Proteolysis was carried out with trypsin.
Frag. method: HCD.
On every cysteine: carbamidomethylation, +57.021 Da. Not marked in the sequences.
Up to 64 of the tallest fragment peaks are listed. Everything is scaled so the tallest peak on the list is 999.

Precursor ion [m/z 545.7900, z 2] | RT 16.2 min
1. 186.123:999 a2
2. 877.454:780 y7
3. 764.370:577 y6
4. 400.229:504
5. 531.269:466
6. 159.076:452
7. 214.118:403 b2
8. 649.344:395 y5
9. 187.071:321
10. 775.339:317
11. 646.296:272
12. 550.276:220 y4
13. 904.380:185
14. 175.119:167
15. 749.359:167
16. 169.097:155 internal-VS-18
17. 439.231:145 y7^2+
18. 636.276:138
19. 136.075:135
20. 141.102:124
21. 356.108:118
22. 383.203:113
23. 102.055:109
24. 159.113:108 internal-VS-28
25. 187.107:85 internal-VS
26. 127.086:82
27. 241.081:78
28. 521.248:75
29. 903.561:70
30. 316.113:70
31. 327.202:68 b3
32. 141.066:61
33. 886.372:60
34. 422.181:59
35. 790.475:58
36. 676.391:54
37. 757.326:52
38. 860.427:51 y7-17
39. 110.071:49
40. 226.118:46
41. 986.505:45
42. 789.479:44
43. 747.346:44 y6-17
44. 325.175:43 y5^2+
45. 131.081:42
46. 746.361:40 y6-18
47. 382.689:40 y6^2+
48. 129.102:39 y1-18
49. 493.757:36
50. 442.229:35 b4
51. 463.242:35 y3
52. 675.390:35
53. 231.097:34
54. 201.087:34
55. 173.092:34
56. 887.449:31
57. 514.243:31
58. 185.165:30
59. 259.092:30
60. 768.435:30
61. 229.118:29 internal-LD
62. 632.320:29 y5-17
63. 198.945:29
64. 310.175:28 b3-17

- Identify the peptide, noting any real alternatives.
  NVLDVSCRK
Certainty: 0.90
Probable co-eluting peptide: DAEEDMPQR, charge 2, m/z 545.73; its peaks: y1 175.119, b2 187.071, b3 316.113, y3 400.229, y4 531.269, y5 646.296, y6 775.339, y7 904.380